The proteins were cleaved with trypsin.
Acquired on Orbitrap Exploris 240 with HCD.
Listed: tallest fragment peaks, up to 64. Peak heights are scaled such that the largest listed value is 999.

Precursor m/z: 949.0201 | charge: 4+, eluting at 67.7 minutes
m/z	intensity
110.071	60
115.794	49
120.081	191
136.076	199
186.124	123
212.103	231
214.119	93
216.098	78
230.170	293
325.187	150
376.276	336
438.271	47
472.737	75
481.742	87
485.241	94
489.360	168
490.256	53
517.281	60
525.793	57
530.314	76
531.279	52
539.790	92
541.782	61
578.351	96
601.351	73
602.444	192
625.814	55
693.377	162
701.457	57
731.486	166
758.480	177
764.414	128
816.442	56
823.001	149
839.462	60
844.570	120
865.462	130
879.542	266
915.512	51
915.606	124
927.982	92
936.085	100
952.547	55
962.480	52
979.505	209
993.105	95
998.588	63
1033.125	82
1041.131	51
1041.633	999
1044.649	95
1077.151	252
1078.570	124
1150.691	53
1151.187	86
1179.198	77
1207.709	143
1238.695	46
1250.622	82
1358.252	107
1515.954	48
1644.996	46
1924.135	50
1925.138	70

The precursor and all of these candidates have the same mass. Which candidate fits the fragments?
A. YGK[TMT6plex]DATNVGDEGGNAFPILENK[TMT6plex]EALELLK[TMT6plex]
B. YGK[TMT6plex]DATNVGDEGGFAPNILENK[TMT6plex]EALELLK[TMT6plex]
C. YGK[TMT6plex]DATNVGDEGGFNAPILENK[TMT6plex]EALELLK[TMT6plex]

B; YGK[TMT6plex]DATNVGDEGGFAPNILENK[TMT6plex]EALELLK[TMT6plex].

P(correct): 0.99
Assignments: Imm-F at 120.081, Imm-Y at 136.076, NV-CO internal at 186.124, PN internal at 212.103, NV internal at 214.119, TN internal at 216.098, intact tag at 230.170, PNI internal at 325.187, y1 at 376.276, PNIL internal at 438.271, b7-NH3(2+) at 481.742, y2 at 489.360, b7(2+) at 490.256, GK[TMT6plex]D internal at 530.314, b8-NH3(2+) at 531.279, b8(2+) at 539.790, b3 at 578.351, ENK[TMT6plex] internal at 601.351, y3 at 602.444, b10(2+) at 625.814, b4 at 693.377, y8(2+) at 701.457, y4 at 731.486, y9(2+) at 758.480, b5 at 764.414, y10(2+) at 823.001, y5 at 844.570, b6 at 865.462, y11(2+) at 879.542, y6 at 915.606, y12(2+) at 936.085, b7-NH3 at 962.480, b7 at 979.505, y13(2+) at 993.105, y14-NH3(2+) at 1033.125, y14(2+) at 1041.633, y7 at 1044.649, y15(2+) at 1077.151, b8 at 1078.570, y16(2+) at 1150.691, y16(2+) isotope at 1151.187, y17(2+) at 1179.198, y18(2+) at 1207.709, b10 at 1250.622, y21(2+) at 1358.252, y9 at 1515.954, y10 at 1644.996